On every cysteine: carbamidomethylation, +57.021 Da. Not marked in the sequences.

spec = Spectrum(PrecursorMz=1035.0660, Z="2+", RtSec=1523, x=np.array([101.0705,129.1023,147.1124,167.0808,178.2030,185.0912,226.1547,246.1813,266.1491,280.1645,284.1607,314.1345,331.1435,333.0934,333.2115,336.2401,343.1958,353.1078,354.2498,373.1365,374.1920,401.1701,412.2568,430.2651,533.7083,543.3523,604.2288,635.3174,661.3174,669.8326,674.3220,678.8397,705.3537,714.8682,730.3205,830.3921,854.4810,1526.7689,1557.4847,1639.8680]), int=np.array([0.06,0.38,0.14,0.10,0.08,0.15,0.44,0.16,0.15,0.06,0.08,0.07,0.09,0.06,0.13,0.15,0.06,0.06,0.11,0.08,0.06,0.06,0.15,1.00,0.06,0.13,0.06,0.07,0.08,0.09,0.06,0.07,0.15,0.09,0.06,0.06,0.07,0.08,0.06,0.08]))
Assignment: KPKPSESVSGANSSAVLPSVK, 0.90
Theoretical neutral mass: 2068.1164 Da
Explained intensity: 75%
Measured neutral mass: 2068.117 Da
Order taken from the database: K1-P2, P4-S13, A15-V16
Fragment assignments: 147.1124 = y1, 246.1813 = y2, 333.2115 = y3, 430.2651 = y4, 543.3523 = y5, 226.1547 = b2, 354.2498 = b3, 635.3174 = b13 2+, 678.8397 = b14 2+, 1526.7689 = b16, 1639.8680 = b17, 129.1023 = y1-H2O, 412.2568 = y4-H2O, 336.2401 = b3-H2O, 669.8326 = b14-H2O 2+, 705.3537 = b15-H2O 2+, 167.0808 = int PS-H2O, 185.0912 = int PS, 266.1491 = int PSV-H2O, 284.1607 = int PSV, 314.1345 = int PSE

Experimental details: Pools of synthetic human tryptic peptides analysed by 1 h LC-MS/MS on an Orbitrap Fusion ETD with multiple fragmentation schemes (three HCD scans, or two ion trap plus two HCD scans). The method of fragmentation was HCD. The peptides are synthetic standards.